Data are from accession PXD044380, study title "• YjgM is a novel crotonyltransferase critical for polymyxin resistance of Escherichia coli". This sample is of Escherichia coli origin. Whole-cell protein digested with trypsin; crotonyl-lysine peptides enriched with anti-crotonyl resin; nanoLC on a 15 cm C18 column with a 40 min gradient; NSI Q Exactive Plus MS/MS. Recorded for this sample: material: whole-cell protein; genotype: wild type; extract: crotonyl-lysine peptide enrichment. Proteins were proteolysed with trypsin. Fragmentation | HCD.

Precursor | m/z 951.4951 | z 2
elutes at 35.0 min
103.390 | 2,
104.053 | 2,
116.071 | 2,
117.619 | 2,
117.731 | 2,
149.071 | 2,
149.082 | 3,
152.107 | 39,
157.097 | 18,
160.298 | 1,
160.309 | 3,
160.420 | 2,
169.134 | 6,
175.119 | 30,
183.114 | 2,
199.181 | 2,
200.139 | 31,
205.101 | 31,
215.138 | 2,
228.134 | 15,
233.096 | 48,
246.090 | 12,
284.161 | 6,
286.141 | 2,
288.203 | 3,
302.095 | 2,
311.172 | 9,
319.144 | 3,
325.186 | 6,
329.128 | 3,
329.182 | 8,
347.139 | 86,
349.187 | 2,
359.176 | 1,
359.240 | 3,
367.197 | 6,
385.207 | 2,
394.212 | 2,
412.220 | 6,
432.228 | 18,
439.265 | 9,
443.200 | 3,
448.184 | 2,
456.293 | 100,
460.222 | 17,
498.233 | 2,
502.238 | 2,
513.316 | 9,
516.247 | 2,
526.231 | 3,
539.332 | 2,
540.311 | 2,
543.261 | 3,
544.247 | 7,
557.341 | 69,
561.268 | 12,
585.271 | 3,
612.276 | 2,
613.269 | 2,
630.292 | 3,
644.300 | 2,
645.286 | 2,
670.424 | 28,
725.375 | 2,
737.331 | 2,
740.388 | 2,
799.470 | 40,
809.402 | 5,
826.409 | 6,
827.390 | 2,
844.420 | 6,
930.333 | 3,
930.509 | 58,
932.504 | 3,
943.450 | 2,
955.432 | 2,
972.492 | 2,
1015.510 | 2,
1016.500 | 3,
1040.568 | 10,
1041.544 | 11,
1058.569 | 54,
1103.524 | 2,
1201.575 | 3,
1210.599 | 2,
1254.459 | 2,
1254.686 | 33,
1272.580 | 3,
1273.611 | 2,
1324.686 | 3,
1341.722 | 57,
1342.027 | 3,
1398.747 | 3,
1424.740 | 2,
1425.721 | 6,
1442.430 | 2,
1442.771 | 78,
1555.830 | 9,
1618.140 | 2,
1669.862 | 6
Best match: TMNITSK[Crotonyl]QMEITPAIR
Match probability: 99%
Mods: crotonylation on K7
Chemical formula: C81H140N22O26S2
Theoretical neutral mass: 1900.9751 Da
Precursor mass error: +0.3 ppm
Share of listed intensity explained: 83%
Measured neutral mass: 1900.976 Da
Residues the ladder does not order: T1-M2
Peak annotations: 175.119 [y(1)]; 288.203 [y(2)]; 359.240 [y(3)]; 456.293 [y(4)]; 557.341 [y(5)]; 670.424 [y(6)]; 799.470 [y(7)]; 930.509 [y(8)]; 1058.569 [y(9)]; 1254.686 [y(10)]; 1341.722 [y(11)]; 1442.771 [y(12)]; 233.096 [b(2)]; 347.139 [b(3)]; 460.222 [b(4)]; 561.268 [b(5)]; 844.420 [b(7)]; 972.492 [b(8)]; 1103.524 [b(9)]; 439.265 [y(4)-NH3]; 539.332 [y(5)-H2O]; 540.311 [y(5)-NH3]; 1041.544 [y(9)-NH3]; 1324.686 [y(11)-NH3]; 329.128 [b(3)-H2O]; 443.200 [b(4)-NH3]; 543.261 [b(5)-H2O]; 544.247 [b(5)-NH3]; 630.292 [b(6)-H2O]; 826.409 [b(7)-H2O]; 827.390 [b(7)-NH3]; 205.101 [a(2)]; 319.144 [a(3)]; 432.228 [a(4)]; 200.139 [int. NI-CO]; 215.138 [int. IT]; 228.134 [int. NI]; 246.090 [int. MN]; 284.161 [int. SK[Crotonyl]]; 311.172 [int. NIT-H2O]; 325.186 [int. K[Crotonyl]Q]; 329.182 [int. NIT]; 359.176 [int. MNI]; 367.197 [int. TSK[Crotonyl]-H2O]; 385.207 [int. TSK[Crotonyl]]; 394.212 [int. SK[Crotonyl]Q-H2O]; 412.220 [int. SK[Crotonyl]Q]; 585.271 [int. K[Crotonyl]QME]; 104.053 [imm. M]